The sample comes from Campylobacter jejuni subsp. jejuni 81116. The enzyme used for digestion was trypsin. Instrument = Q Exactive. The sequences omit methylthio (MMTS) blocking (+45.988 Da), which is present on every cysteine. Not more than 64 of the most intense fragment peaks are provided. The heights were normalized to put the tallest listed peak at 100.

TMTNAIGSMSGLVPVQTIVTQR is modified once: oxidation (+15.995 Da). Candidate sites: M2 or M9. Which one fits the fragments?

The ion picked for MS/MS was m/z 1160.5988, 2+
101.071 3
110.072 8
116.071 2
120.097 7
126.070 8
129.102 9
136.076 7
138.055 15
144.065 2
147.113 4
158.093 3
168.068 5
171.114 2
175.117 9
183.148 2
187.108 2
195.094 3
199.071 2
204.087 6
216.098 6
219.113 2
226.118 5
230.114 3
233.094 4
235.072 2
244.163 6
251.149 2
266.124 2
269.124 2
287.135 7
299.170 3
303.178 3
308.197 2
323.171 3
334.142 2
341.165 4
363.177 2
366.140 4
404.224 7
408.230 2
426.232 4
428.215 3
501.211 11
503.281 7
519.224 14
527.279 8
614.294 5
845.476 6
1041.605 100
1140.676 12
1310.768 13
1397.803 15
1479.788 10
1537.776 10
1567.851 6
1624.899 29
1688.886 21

Site = M9; peptide = TMTNAIGSM(ox)SGLVPVQTIVTQR. M9 accounts for b2 at 233.094, b5 at 519.224 and y16 at 1688.886, which M2 cannot do.

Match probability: 0.99
Peak annotations: 175.117 [y1 +R]; 303.178 [y2 +Q]; 404.224 [y3 +T]; 845.476 [y7]; 1041.605 [y9 +PV]; 1140.676 [y10 +V]; 1310.768 [y12 +GL]; 1397.803 [y13 +S]; 1688.886 [y16 +GSM(ox)]; 233.094 [b2 +TM]; 334.142 [b3 +T]; 519.224 [b5 +NA]; 158.093 [y1-NH3]; 1624.899 [y16-CH4SO]; 501.211 [b5-H2O]; 614.294 [b6-H2O]; 171.114 [internal-IG]; 216.098 [internal-TN]; 230.114 [internal-QT]; 235.072 [internal-SM(ox)]; 269.124 [internal-TNA-H2O]; 287.135 [internal-TNA]; 299.170 [internal-NAI]; 426.232 [internal-PVQT]; 101.071 [Q immonium]